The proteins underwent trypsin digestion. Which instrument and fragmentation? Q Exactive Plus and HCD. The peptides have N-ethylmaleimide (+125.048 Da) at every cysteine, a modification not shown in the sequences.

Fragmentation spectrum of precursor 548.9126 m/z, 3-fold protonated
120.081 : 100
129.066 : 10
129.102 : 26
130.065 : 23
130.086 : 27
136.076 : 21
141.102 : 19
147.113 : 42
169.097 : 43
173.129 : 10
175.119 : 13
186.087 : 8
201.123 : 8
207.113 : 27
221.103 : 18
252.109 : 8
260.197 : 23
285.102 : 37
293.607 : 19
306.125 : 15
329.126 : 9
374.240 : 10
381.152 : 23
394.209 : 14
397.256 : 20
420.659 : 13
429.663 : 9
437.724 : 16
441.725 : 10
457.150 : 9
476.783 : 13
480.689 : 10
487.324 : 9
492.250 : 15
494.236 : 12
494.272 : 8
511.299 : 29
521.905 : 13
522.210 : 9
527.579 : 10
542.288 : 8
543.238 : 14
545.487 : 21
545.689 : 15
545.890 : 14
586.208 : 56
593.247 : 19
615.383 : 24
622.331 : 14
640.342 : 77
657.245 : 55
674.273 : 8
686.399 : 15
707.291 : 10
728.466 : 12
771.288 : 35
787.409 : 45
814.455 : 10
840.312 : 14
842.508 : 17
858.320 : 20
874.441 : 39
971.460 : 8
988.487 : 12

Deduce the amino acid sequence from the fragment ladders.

Precursor record: m/z 548.9126 | charge 3+ | neutral mass 1643.716 Da.

y series from the C-terminal end, starting value H2O + H+ (19.018):
y1 147.113: +128.095 = K
y2 260.197: +113.084 = L/I
y3 397.256: +137.059 = H
y4 511.299: +114.043 = N
y5 640.342: +129.043 = E
y6 787.409: +147.067 = F
y7 874.441: +87.032 = S
y8 988.487: +114.046 = N
Difference between MH+ and the last y ion: 656.24 = an unassigned stretch

Here is the b series, read from the N-terminus and starting from a proton (1.007):
b2 285.102: +284.095 = a gap, perhaps H + M(+15.99)
b4 586.208: +301.106 = a gap, perhaps D + W
b5 657.245: +71.037 = A
b6 771.288: +114.043 = N
b7 858.320: +87.032 = S

So far the sequence reads <284.095><301.106>ANSFENHLK, with masses in place of the unread parts. L stands for leucine or isoleucine, which have the same mass.

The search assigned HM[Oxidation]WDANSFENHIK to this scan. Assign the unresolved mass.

The gap of 284.095 is HM[Oxidation], calculated 284.094.
The gap of 301.106 is WD, calculated 301.106.
Total: 1643.715 Da calculated, 1643.716 Da from the precursor.

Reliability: almost certain, 99%
Fragment ions: 120.081 -> imm. F, 640.342 -> y5, 586.208 -> b4, 657.245 -> b5, 787.409 -> y6, 147.113 -> y1, 874.441 -> y7, 285.102 -> b2, 771.288 -> b6, 511.299 -> y4, 130.086 -> y1-NH3, 129.102 -> y1-H2O, 381.152 -> ENH internal, 260.197 -> y2, 397.256 -> y3, 858.320 -> b7, 593.247 -> b5-CH4SO, 293.607 -> b4++, 221.103 -> b2-CH4SO, 437.724 -> y7++, 394.209 -> y6++, 543.238 -> prec-NH3+++, 840.312 -> b7-H2O, 622.331 -> y5-H2O, 420.659 -> b7-H2O++, 494.236 -> ENHI internal, 988.487 -> y8, 527.579 -> prec-CH4SO+++, 707.291 -> b6-CH4SO, 429.663 -> b7++, 522.210 -> b4-CH4SO, 329.126 -> b5++, 252.109 -> NH internal, 186.087 -> AN internal, 971.460 -> y8-NH3, 494.272 -> y4-NH3